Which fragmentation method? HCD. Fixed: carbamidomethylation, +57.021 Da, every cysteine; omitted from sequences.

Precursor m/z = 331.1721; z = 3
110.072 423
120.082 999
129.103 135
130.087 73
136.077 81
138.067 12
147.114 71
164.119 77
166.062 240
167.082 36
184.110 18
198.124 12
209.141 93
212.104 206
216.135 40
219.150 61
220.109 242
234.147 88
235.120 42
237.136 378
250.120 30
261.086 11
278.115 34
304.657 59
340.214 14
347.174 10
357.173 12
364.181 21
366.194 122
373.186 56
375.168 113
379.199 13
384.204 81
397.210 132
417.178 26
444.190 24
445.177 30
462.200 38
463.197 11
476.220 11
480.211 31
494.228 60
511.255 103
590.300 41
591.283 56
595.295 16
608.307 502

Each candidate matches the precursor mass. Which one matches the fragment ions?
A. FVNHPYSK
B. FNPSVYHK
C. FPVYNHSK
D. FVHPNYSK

The answer is FVHPNYSK, option D. Matched b and y ions by option: 5 for A, 1 for B, 2 for C and 9 for D.

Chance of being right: 99%
Explained peaks:
m/z 110.072: immonium H
m/z 120.082: immonium F
m/z 129.103: y1-H2O+
m/z 130.087: y1-NH3+
m/z 136.077: immonium Y
m/z 147.114: y1+
m/z 184.110: internal-PN-CO
m/z 209.141: internal-VH-CO
m/z 212.104: internal-PN
m/z 216.135: y2-H2O+
m/z 219.150: a2+
m/z 234.147: y2+
m/z 235.120: internal-HP
m/z 237.136: internal-VH
m/z 250.120: internal-NY-CO
m/z 278.115: internal-NY
m/z 304.657: y5++
m/z 364.181: y6-H2O++
m/z 366.194: b3-H2O+
m/z 373.186: y6++
m/z 375.168: internal-PNY
m/z 379.199: y3-H2O+
m/z 384.204: b3+
m/z 397.210: y3+
m/z 462.200: internal-PNYS
m/z 494.228: y4-NH3+
m/z 511.255: y4+
m/z 590.300: y5-H2O+
m/z 591.283: y5-NH3+
m/z 595.295: b5+
m/z 608.307: y5+